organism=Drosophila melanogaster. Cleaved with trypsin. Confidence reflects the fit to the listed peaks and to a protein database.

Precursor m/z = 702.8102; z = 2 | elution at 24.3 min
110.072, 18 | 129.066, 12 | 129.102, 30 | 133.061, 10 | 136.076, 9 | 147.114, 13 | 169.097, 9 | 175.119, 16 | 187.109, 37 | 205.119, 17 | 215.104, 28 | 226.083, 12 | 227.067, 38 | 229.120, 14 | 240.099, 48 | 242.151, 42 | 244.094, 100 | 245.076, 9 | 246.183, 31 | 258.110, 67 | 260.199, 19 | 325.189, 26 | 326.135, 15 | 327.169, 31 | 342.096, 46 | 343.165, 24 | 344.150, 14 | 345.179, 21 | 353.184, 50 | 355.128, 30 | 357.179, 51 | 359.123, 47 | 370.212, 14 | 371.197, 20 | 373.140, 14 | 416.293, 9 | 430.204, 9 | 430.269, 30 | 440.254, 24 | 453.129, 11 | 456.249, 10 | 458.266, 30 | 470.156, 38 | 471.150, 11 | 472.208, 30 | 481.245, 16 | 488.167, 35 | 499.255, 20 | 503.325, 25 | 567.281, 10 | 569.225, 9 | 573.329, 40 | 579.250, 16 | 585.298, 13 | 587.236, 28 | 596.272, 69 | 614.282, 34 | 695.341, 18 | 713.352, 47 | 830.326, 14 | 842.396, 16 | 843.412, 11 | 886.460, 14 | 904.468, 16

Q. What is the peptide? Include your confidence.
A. EQIQDVEDQDVS (almost certain)

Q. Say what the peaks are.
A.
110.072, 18 [?] | 129.066, 12 [?] | 129.102, 30 [?] | 133.061, 10 [?] | 136.076, 9 [?] | 147.114, 13 [?] | 169.097, 9 [?] | 175.119, 16 [?] | 187.109, 37 [y2-H2O] | 205.119, 17 [y2] | 215.104, 28 [?] | 226.083, 12 [?] | 227.067, 38 [?] | 229.120, 14 [?] | 240.099, 48 [b2-H2O] | 242.151, 42 [?] | 244.094, 100 [?] | 245.076, 9 [?] | 246.183, 31 [?] | 258.110, 67 [b2] | 260.199, 19 [?] | 325.189, 26 [?] | 326.135, 15 [int DVE-H2O] | 327.169, 31 [?] | 342.096, 46 [?] | 343.165, 24 [int QDV] | 344.150, 14 [int DVE] | 345.179, 21 [?] | 353.184, 50 [b3-H2O] | 355.128, 30 [int EDQ-H2O] | 357.179, 51 [int IQD] | 359.123, 47 [int DQD] | 370.212, 14 [int QIQ] | 371.197, 20 [b3] | 373.140, 14 [int EDQ] | 416.293, 9 [?] | 430.204, 9 [?] | 430.269, 30 [?] | 440.254, 24 [?] | 453.129, 11 [?] | 456.249, 10 [int IQDV] | 458.266, 30 [?] | 470.156, 38 [?] | 471.150, 11 [?] | 472.208, 30 [int QDVE] | 481.245, 16 [b4-H2O] | 488.167, 35 [int EDQD] | 499.255, 20 [b4] | 503.325, 25 [?] | 567.281, 10 [?] | 569.225, 9 [?] | 573.329, 40 [?] | 579.250, 16 [?] | 585.298, 13 [?] | 587.236, 28 [?] | 596.272, 69 [b5-H2O] | 614.282, 34 [b5] | 695.341, 18 [b6-H2O] | 713.352, 47 [b6] | 830.326, 14 [?] | 842.396, 16 [b7] | 843.412, 11 [?] | 886.460, 14 [?] | 904.468, 16 [?]

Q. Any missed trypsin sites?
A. No missed sites.